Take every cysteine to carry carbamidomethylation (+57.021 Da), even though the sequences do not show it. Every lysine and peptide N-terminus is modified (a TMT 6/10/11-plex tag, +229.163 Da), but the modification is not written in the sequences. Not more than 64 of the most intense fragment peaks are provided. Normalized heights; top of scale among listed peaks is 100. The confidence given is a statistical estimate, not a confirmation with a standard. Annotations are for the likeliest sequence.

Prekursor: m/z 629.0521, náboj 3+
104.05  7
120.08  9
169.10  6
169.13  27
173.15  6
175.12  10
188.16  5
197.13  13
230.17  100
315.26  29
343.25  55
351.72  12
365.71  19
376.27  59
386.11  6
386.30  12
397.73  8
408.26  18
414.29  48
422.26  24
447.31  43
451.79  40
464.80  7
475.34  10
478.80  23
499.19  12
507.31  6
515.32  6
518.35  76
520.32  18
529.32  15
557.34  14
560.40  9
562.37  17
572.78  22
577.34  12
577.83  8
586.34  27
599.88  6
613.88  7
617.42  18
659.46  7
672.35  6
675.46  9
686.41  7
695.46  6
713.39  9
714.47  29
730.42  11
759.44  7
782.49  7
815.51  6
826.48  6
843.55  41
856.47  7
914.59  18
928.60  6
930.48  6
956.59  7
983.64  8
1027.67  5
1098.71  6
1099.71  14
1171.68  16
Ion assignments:
- 376.27: y1+ +K
- 447.31: y2+ +A
- 518.35: y3+ +A
- 617.42: y4+ +V
- 714.47: y5+ +P
- 730.42: b4+
- 365.71: b4++
- 422.26: b5++ +I
- 956.59: b6+ +L
- 478.80: b6++
- 529.32: b7++ +T
- 1171.68: b8+ +N
- 586.34: b8++
- 713.39: b4-NH3+
- 826.48: b5-NH3+
- 520.32: b7-H2O++
- 577.34: b8-H2O++
- 577.83: b8-NH3++
- 928.60: a6+
- 104.05: M immonium
- 230.17: whole tag
Ranking:
#1 RNVMILTNPVAAK (very strong)
Matched intensity: 48%
Protein's organism: Mus musculus
Precursor neutral mass: 1884.134 Da
Stretches of unproven order: R1-M4

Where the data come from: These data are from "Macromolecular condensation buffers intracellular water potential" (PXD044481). Organism of origin: Mus musculus. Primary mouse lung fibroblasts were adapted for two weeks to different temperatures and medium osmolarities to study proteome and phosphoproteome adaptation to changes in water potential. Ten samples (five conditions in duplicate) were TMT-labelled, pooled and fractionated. Recorded for this sample: material: primary lung fibroblasts; tmt channels: control, hypoosmotic, hyperosmotic, low temperature, high temperature (duplicates) mixed in one run. Enzymatic digestion was performed using trypsin. Spectra were acquired by HCD fragmentation; the instrument was Q Exactive.